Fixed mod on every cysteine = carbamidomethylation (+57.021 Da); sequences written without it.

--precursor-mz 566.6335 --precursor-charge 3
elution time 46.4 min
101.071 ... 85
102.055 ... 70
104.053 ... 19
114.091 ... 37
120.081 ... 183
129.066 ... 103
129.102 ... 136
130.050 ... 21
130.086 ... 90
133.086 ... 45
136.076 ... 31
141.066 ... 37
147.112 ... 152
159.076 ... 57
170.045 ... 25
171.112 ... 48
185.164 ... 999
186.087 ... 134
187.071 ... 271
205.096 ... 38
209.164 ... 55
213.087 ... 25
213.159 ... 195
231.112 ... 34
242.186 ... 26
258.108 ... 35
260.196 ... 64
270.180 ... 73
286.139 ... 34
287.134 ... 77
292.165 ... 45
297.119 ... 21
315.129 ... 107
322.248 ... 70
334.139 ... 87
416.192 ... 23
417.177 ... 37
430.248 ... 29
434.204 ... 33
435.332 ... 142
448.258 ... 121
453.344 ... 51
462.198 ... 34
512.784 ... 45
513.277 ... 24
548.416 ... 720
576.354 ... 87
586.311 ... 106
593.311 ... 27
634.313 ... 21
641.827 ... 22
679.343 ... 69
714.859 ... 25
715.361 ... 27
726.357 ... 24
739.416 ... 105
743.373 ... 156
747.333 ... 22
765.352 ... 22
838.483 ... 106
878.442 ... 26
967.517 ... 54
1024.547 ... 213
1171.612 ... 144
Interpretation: VIGAGEFGEVYKGMLK
How sure: 0.99
Next best: n/a
Mods: none; Molecular formula: C78H124N18O22S; Precursor error: -4.2 ppm; Cleavages seen: 12 of 15; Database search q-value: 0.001; Species: Homo sapiens
Annotated peaks: a2 (185.16), internal GE (187.07), y9 (1024.55), b2 (213.16), Imm-F (120.08), y14 2+ (743.37), y1 (147.11), y10 (1171.61), y1-H2O (129.10), internal GAG (186.09), y4 (448.26), internal GAGE (315.13), y7 (838.48), y10 2+ (586.31), y6 (739.42), internal GA (129.07), y1-NH3 (130.09), internal GEF (334.14), y5 (576.35), internal GA-CO (101.07), b3 (270.18), Imm-E (102.06), y12 2+ (679.34), y2 (260.20), internal GE-CO (159.08), y8 (967.52), internal IG (171.11), internal YK (292.17), internal FG (205.10), internal AGE (258.11), internal GEV (286.14), Imm-Y (136.08), y4-H2O (430.25), y13 2+ 13C (715.36), a3 (242.19), y13 2+ (714.86), y11-H2O 2+ (641.83), Imm-M (104.05)

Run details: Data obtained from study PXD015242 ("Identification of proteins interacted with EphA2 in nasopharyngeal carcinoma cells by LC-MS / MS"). Derived from Homo sapiens. Sample details: strain: 5-8F nasopharyngeal carcinoma cell line; material: cell lysate; health: nasopharyngeal carcinoma; extract: anti-EphA2 co-immunoprecipitate, SDS-PAGE in-gel tryptic digest. Enzymatic digestion was performed using trypsin. Acquisition details: instrument Q Exactive, fragmentation HCD.